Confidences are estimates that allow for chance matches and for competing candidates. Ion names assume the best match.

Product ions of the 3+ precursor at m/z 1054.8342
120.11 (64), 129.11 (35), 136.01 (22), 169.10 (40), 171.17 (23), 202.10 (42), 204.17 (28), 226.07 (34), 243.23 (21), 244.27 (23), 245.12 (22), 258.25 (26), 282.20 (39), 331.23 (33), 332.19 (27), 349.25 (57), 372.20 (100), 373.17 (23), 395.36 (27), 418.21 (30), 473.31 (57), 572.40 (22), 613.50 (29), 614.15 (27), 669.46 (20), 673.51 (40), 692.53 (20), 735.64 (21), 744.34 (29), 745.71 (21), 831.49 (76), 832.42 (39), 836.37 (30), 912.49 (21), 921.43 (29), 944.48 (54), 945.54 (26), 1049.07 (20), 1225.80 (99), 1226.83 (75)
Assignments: nothing assigned
Possible peptides: not identified
Precursor neutral mass: 3161.481 Da

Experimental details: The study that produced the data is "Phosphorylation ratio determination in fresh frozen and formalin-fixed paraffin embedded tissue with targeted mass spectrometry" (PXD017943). Source organism: Homo sapiens. Recorded for this sample: material: formalin-fixed paraffin-embedded brain tissue; clinical group: glioblastoma multiforme. The data come from Orbitrap Fusion Lumos. The fragment scans are low resolution (about ±0.5 m/z).